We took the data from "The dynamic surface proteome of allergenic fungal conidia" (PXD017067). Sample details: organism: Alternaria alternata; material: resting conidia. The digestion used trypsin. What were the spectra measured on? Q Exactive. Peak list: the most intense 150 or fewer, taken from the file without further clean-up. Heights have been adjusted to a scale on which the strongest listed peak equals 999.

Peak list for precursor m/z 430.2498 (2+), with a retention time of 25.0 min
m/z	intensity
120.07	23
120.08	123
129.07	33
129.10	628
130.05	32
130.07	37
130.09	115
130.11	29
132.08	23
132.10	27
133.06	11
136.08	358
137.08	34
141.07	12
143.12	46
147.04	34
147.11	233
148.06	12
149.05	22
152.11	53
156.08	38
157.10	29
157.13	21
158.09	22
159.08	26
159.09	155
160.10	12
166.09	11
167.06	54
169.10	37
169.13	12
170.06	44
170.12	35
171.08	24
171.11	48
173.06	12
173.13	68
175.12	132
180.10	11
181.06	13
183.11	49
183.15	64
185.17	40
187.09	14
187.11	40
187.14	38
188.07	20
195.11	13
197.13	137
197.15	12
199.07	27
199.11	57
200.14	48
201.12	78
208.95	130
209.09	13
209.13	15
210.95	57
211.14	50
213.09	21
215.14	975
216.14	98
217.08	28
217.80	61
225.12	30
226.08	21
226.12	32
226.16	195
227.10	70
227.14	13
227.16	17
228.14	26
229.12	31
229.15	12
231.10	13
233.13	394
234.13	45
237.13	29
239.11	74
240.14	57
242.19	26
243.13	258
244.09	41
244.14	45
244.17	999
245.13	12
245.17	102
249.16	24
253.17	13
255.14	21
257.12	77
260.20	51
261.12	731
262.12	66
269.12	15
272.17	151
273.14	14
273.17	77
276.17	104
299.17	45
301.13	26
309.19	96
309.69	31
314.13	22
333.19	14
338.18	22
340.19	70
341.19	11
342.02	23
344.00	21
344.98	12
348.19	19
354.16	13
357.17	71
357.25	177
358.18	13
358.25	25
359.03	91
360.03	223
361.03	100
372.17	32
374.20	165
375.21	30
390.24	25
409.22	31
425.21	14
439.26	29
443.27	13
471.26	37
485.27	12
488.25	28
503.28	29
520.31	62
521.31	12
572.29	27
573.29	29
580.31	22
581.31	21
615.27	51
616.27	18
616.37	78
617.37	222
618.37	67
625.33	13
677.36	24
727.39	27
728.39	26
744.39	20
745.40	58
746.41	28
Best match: LEPYLPK
Est. probability: 0.95
Formula: C42H66N8O11
Protein: 26S proteasome regulatory subunit RPN2 (AA0117_g11112, A0A177E5A1)
Position in protein: 509-515
Observed mass: 858.485 Da
Peptide ends: one end was not made by the enzyme
Annotation:
129.10  y1-H2O+
130.09  y1-NH3+
136.08  immonium Y
137.08  immonium Y isotope
147.11  y1+
215.14  a2+
216.14  a2+ isotope
225.12  b2-H2O+
226.16  y2-H2O+
227.14  y2-NH3+
227.16  y2-H2O+ isotope
243.13  b2+
244.14  b2+ isotope
244.17  y2+
245.17  y2+ isotope
309.19  y5++
309.69  y5++ isotope
340.19  b3+
357.25  y3+
358.25  y3+ isotope
471.26  int. PYLP
520.31  y4+
521.31  y4+ isotope
617.37  y5+
618.37  y5+ isotope